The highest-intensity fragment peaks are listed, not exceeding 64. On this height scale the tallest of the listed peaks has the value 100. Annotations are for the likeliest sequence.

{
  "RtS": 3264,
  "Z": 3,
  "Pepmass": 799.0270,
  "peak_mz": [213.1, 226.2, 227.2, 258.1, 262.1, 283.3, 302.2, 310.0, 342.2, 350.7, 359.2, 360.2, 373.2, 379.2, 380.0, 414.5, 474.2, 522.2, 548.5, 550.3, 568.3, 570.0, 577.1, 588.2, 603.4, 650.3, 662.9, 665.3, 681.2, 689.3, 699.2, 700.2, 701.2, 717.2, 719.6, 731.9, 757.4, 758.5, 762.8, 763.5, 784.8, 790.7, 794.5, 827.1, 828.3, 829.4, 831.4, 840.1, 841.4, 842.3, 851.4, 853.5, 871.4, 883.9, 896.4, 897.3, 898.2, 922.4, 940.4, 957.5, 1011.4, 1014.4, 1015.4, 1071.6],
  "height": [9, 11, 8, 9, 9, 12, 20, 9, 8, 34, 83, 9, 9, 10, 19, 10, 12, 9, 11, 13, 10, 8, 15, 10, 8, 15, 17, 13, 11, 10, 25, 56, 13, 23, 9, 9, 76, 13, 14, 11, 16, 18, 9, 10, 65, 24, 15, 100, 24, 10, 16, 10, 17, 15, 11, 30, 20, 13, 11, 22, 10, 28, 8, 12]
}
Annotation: 262.1 (y2), 359.2 (y3), 474.2 (y4), 302.2 (y5^2), 700.2 (y6), 350.7 (y6^2), 757.4 (y7), 828.3 (y8), 957.5 (y9), 1014.4 (y10), 650.3 (y13^2), 762.8 (y15^2), 840.1 (y17^2), 258.1 (b3), 588.2 (b7), 717.2 (b8), 871.4 (b10), 689.3 (a8), 360.2 (y3 M+1), 701.2 (y6 M+1), 758.5 (y7 M+1), 829.4 (y8 M+1), 1015.4 (y10 M+1)
Sequences that fit:
1. SGIGTGDEPGPQGLN(deam)GEAGPEDPSR | 0.40
2. something else | 0.60
Precursor neutral mass: 2394.059 Da

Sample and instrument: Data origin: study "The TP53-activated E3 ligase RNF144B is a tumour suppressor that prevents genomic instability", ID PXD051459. The sample comes from Mus musculus. Sample conditions: material: oncogene-expressing (E1A, HRas G12V) mouse embryonic fibroblasts; genotype: Rnf144b knockdown (shRNA); medium: DMEM with 10% FBS. The protease used was trypsin. Data were collected with HCD fragmentation on Orbitrap Eclipse. Fragment tolerance: 0.5 m/z.